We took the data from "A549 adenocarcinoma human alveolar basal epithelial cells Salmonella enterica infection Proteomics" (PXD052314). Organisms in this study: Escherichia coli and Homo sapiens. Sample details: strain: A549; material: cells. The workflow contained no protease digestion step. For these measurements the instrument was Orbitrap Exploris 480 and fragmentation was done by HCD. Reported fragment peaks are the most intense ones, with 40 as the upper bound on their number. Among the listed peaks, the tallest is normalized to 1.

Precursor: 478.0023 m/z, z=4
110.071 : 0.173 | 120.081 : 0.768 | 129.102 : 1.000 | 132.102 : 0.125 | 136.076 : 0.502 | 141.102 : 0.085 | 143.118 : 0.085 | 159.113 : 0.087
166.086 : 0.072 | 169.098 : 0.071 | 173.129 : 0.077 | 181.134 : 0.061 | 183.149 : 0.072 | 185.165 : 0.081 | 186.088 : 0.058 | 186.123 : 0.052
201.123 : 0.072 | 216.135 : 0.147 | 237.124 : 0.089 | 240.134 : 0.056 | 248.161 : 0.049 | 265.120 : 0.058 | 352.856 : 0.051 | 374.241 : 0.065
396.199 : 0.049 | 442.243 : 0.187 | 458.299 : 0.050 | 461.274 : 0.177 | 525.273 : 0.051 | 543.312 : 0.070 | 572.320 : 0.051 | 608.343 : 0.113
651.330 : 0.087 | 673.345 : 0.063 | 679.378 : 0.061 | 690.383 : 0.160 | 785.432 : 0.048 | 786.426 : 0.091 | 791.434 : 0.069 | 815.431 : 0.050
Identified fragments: 120.08 (imm F), 136.08 (imm Y), 461.27 (y4), 132.10 (y1), 608.34 (y5), 651.33 (b10²⁺), 791.43 (b6), 374.24 (y3), 679.38 (y6), 240.13 (b2-H2O), 396.20 (y7-NH3²⁺)
Top hit: KENYKKFYEAFSKNL
Conf.: 90%
PTMs: none | Elemental formula: C90H133N21O25 | Error: +1.0 ppm | Protein: Heat shock protein HSP 90-beta (HSP90AB1, P08238) | Position in protein: 423-437 | Neutral mass: 1907.980 Da | Residues the ladder does not order: K1-K6, F7-E9, K13-N14